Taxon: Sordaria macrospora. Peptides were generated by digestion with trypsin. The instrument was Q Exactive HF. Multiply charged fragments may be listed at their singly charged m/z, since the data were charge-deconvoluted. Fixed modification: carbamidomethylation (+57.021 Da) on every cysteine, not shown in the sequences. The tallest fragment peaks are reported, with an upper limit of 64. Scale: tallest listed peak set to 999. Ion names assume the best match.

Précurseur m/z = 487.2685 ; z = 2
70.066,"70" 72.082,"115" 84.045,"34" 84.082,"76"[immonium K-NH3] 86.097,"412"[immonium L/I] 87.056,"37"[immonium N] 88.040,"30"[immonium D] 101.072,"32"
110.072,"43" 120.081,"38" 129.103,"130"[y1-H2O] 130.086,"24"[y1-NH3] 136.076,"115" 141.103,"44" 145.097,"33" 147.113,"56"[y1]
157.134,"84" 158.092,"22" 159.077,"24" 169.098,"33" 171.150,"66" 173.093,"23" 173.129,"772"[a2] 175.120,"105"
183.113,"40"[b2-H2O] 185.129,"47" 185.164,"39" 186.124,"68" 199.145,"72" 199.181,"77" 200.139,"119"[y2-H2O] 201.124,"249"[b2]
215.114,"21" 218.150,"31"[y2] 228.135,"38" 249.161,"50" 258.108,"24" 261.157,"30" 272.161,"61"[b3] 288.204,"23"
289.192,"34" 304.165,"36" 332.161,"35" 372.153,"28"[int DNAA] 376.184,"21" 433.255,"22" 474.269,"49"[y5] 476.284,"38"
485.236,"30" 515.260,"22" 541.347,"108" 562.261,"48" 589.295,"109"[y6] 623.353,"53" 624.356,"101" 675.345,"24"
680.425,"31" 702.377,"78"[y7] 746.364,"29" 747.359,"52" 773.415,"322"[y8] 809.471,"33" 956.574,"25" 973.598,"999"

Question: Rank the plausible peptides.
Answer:
1) SIALDNAAAK - 99%

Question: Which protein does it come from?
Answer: CCT-beta (SMACR_03648, A0A8S9A137), residues 25 to 34.

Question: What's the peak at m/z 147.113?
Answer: The signal at m/z 147.113 is annotated y1: the last residue (K), charge 1+.